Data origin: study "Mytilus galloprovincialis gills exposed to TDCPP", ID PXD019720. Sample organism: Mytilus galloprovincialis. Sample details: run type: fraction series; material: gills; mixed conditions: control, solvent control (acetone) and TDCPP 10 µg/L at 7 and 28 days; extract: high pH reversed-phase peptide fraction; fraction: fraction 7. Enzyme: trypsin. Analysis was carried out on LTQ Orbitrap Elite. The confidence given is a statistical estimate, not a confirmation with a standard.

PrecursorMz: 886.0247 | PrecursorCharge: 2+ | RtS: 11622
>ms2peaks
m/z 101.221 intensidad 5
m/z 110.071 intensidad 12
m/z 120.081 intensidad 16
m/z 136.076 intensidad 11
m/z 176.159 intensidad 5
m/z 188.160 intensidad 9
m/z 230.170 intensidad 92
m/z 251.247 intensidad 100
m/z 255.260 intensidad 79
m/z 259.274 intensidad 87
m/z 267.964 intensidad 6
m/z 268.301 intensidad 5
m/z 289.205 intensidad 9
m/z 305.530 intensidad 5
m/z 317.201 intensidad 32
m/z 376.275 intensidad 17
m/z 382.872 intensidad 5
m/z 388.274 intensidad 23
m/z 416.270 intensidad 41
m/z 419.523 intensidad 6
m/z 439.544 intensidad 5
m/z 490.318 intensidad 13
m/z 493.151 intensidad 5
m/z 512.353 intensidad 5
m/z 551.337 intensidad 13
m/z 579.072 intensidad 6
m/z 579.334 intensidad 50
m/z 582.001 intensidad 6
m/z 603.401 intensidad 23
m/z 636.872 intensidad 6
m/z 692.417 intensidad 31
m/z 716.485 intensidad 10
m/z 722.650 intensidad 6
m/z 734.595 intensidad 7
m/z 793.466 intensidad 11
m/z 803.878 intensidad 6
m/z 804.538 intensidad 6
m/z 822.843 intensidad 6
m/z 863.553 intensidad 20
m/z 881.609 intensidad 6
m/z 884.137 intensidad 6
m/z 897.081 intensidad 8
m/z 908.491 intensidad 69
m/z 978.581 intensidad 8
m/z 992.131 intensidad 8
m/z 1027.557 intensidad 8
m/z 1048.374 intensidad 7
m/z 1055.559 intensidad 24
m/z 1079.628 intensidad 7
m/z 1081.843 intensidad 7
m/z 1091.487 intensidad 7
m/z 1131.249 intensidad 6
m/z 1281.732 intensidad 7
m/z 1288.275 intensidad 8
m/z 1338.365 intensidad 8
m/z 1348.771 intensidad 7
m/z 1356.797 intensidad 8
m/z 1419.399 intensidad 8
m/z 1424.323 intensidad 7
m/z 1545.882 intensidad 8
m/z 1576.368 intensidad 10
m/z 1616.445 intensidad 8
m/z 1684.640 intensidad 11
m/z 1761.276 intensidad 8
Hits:
#1 [TMT6plex]-SVYITDFLLNK[TMT6plex] (very strong, 99%)
Monoisotopic mass: 1770.0333 Da
Explained intensity: 49%
Bonds covered: 10 of 10
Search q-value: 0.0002
Fragment annotation: {"376.28": "y1", "490.32": "y2", "603.40": "y3", "716.49": "y4", "863.55": "y5", "978.58": "y6", "1079.63": "y7", "317.20": "b1", "416.27": "b2", "579.33": "b3", "692.42": "b4", "793.47": "b5", "908.49": "b6", "1055.56": "b7", "1281.73": "b9", "289.21": "a1", "388.27": "a2", "551.34": "a3", "120.08": "Imm-F", "136.08": "Imm-Y", "230.17": "cleaved tag"}